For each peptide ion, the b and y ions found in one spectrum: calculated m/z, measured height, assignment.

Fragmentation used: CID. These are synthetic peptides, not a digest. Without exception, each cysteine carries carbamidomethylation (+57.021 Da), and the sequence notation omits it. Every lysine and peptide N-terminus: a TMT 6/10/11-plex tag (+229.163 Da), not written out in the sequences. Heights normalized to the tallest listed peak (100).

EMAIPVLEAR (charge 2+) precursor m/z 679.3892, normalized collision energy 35
246.156 | 13 <y2+>
359.213 | 23 <b1+>
375.199 | 2 <y3+>
488.283 | 4 <y4+>
490.253 | 22 <b2+>
561.290 | 100 <b3+>
587.351 | 1 <y5+>
674.374 | 18 <b4+>
684.404 | 15 <y6+>
771.427 | 2 <b5+>
797.488 | 17 <y7+>
868.525 | 23 <y8+>
870.496 | 26 <b6+>
983.580 | 11 <b7+>
999.566 | 35 <y9+>
1112.622 | 22 <b8+>
1183.659 | 10 <b9+>

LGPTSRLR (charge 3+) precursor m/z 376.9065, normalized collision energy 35
175.119 | 37 <y1+>
222.656 | 2 <y3++>
266.172 | 10 <y4++>
288.203 | 21 <y2+>
316.696 | 2 <y5++>
343.254 | 14 <b1+>
365.222 | 93 <y6++>
393.733 | 36 <y7++>
400.276 | 100 <b2+>
421.258 | 64 <b6++>
444.304 | 4 <y3+>
477.800 | 33 <b7++>
497.328 | 2 <b3+>
531.336 | 4 <y4+>
598.376 | 8 <b4+>
632.384 | 1 <y5+>
685.408 | 4 <b5+>
786.458 | 1 <y7+>

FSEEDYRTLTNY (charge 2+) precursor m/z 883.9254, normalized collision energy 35
377.239 | 4 <b1+>
464.271 | 2 <b2+>
578.777 | 2 <b7++>
593.313 | 7 <b3+>
629.301 | 1 <b8++>
685.843 | 3 <b9++>
722.356 | 8 <b4+>
736.367 | 3 <b10++>
767.405 | 6 <y6+>
793.388 | 22 <b11++>
837.383 | 100 <b5+>
930.468 | 93 <y7+>
1000.446 | 3 <b6+>
1045.495 | 4 <y8+>
1156.547 | 2 <b7+>
1174.537 | 4 <y9+>
1303.580 | 2 <y10+>
1390.612 | 6 <y11+>

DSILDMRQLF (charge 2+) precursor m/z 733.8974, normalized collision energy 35
345.197 | 7 <b1+>
432.229 | 5 <b2+>
530.787 | 7 <b7++>
545.313 | 8 <b3+>
563.330 | 2 <y4+>
594.816 | 7 <b8++>
651.358 | 8 <b9++>
658.397 | 8 <b4+>
694.370 | 100 <y5+>
773.424 | 99 <b5+>
809.397 | 3 <y6+>
904.465 | 4 <b6+>
922.482 | 4 <y7+>
1035.566 | 2 <y8+>
1060.566 | 1 <b7+>
1122.598 | 9 <y9+>

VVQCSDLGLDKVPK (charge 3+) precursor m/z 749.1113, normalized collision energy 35
329.239 | 11 <b1+>
376.276 | 6 <y1+>
428.307 | 8 <b2+>
465.331 | 100 <y4++>
473.328 | 53 <y2+>
522.845 | 7 <y5++>
556.366 | 8 <b3+>
572.397 | 6 <y3+>
579.387 | 4 <y6++>
607.897 | 10 <y7++>
664.439 | 80 <y8++>
716.396 | 3 <b4+>
721.953 | 3 <y9++>
765.469 | 4 <y10++>
803.428 | 2 <b5+>
837.468 | 29 <b11++>
845.484 | 9 <y11++>
887.003 | 51 <b12++>
909.513 | 9 <y12++>
918.455 | 33 <b6+>
929.655 | 4 <y4+>
935.529 | 2 <b13++>
959.048 | 30 <y13++>
1031.539 | 3 <b7+>
1044.682 | 31 <y5+>
1088.561 | 2 <b8+>
1201.645 | 3 <b9+>
1214.787 | 2 <y7+>
1316.672 | 26 <b10+>

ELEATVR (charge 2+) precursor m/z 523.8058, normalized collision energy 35
175.119 | 72 <y1+>
274.187 | 6 <y2+>
288.161 | 3 <y5++>
344.703 | 2 <y6++>
359.213 | 43 <b1+>
375.235 | 7 <y3+>
446.272 | 96 <y4+>
472.297 | 27 <b2+>
575.315 | 20 <y5+>
601.339 | 100 <b3+>
672.377 | 51 <b4+>
688.399 | 57 <y6+>
773.424 | 98 <b5+>
872.493 | 82 <b6+>

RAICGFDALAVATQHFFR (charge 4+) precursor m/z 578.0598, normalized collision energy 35
175.119 | 1 <y1+>
303.661 | 4 <y4++>
322.187 | 4 <y2+>
359.526 | 3 <y9+++>
365.715 | 1 <b4++>
418.214 | 6 <y6++>
453.733 | 6 <y7++>
469.256 | 13 <y3+>
503.267 | 5 <y8++>
525.274 | 22 <b7++>
527.272 | 1 <y14+++>
538.785 | 2 <y9++>
560.792 | 31 <b8++>
570.393 | 3 <b3+>
606.315 | 19 <y4+>
614.328 | 9 <b15+++>
617.334 | 46 <b9++>
618.310 | 10 <y16+++>
630.846 | 1 <y11++>
652.853 | 100 <b10++>
663.351 | 7 <b16+++>
688.359 | 3 <y12++>
702.387 | 29 <b11++>
712.373 | 5 <b17+++>
734.373 | 10 <y5+>
737.906 | 15 <b12++>
787.445 | 2 <b5+>
788.429 | 4 <b13++>
790.404 | 1 <y14++>
835.421 | 13 <y6+>
852.459 | 6 <b14++>
906.458 | 12 <y7+>
1005.526 | 2 <y8+>

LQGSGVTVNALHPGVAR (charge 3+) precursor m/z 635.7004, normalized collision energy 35
246.156 | 1 <y2+>
343.254 | 3 <b1+>
345.224 | 1 <y3+>
402.246 | 10 <y4+>
410.743 | 2 <y8++>
471.313 | 4 <b2+>
499.299 | 100 <y5+>
528.334 | 2 <b3+>
567.823 | 6 <y11++>
615.366 | 8 <b4+>
617.357 | 3 <y12++>
672.388 | 12 <b5+>
717.894 | 2 <y15++>
749.442 | 27 <y7+>
752.428 | 1 <b13++>
771.456 | 24 <b6+>
780.938 | 1 <b14++>
781.924 | 2 <y16++>
820.479 | 12 <y8+>
830.473 | 4 <b15++>
865.991 | 4 <b16++>
872.504 | 18 <b7+>
934.522 | 24 <y9+>
971.572 | 8 <b8+>
1033.590 | 4 <y10+>
1085.615 | 3 <b9+>
1134.638 | 2 <y11+>
1156.652 | 7 <b10+>
1269.736 | 18 <b11+>

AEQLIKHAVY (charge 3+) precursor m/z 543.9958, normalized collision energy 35
430.250 | 4 <b2+>
489.246 | 13 <y4+>
558.308 | 9 <b3+>
571.371 | 100 <b6++>
639.900 | 15 <b7++>
671.393 | 13 <b4+>
675.419 | 4 <b8++>
784.477 | 2 <b5+>
846.503 | 7 <y5+>

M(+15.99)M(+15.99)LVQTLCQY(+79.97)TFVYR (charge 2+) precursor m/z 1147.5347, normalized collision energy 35
338.182 | 28 <y2+>
377.206 | 40 <b1+>
437.251 | 13 <y3+>
524.241 | 28 <b2+>
528.731 | 1 <y7++>
584.319 | 31 <y4+>
608.746 | 34 <y8++>
637.325 | 37 <b3+>
665.289 | 6 <y9++>
685.367 | 29 <y5+>
715.812 | 14 <y10++>
736.393 | 100 <b4+>
779.842 | 14 <y11++>
829.376 | 23 <y12++>
864.452 | 74 <b5+>
885.918 | 23 <y13++>
928.396 | 69 <y6+>
959.436 | 26 <y14++>
965.500 | 49 <b6+>
1056.455 | 56 <y7+>
1078.584 | 71 <b7+>
1216.486 | 53 <y8+>
1238.615 | 38 <b8+>
1329.570 | 79 <y9+>
1366.673 | 45 <b9+>
1430.617 | 90 <y10+>
1558.676 | 20 <y11+>
1609.703 | 7 <b10+>
1657.744 | 37 <y12+>
1710.750 | 7 <b11+>
1770.828 | 12 <y13+>
1857.819 | 12 <b12+>
1917.864 | 17 <y14+>
1956.887 | 17 <b13+>